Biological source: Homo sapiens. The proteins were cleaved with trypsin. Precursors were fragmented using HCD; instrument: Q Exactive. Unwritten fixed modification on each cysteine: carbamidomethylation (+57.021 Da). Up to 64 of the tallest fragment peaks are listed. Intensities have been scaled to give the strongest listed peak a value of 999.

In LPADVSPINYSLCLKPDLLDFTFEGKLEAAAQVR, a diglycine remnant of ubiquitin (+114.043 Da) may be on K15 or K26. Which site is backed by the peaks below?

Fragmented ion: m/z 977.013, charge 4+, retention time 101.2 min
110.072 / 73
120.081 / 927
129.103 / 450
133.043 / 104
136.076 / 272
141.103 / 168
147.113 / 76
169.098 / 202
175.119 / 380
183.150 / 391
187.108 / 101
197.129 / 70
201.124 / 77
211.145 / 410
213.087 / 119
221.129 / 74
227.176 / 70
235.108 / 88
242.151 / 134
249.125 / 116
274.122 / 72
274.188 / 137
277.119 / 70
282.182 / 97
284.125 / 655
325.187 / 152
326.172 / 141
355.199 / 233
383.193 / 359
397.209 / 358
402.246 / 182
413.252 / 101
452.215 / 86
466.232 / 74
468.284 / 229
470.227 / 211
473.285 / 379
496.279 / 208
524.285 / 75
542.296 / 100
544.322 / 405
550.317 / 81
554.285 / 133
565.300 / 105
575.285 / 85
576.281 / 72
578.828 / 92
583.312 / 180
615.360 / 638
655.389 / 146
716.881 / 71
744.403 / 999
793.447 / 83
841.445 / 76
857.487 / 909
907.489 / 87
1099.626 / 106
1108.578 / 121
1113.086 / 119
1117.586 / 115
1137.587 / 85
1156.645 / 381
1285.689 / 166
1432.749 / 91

K26 bears the modification, and the peptide is LPADVSPINYSLCLKPDLLDFTFEGK(gg)LEAAAQVR. A modification at K26 accounts for b20^2 at 1113.086, y10 at 1156.645 and y11 at 1285.689, whereas one at K15 does not.

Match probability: 99%
Peak annotations: 744.403 is y7 | 120.081 is imm. F | 857.487 is y8 | 284.125 is int PAD | 615.360 is y6 | 211.145 is b2 | 544.322 is y5 | 183.150 is a2 | 1156.645 is y10 | 175.119 is y1 | 473.285 is y4 | 383.193 is int PADV | 397.209 is b4 | 136.076 is imm. Y | 468.284 is a5 | 470.227 is int PADVS | 496.279 is b5 | 169.098 is int PA | 402.246 is y3 | 583.312 is b6 | 141.103 is int PA-CO | 1285.689 is y11 | 325.187 is int PIN | 326.172 is int PDL | 274.188 is y2 | 554.285 is int PDLLD | 1108.578 is y19-H2O^2 | 213.087 is int PD | 1113.086 is b20^2 | 249.125 is int FT | 1117.586 is y19^2 | 1099.626 is y9 | 565.300 is b6-H2O | 133.043 is imm. C(cam) | 413.252 is int GK(gg)L | 187.108 is int VS | 542.296 is int EGK(gg)L | 282.182 is b3 | 578.828 is y10^2 | 1432.749 is y12 | 907.489 is b9 | 575.285 is int PINYS | 793.447 is b8 | 550.317 is y9^2 | 201.124 is int SL | 221.129 is int FT-CO | 576.281 is int FEGK(gg) | 274.122 is int LC | 716.881 is y12^2 | 227.176 is int LL | 277.119 is int FE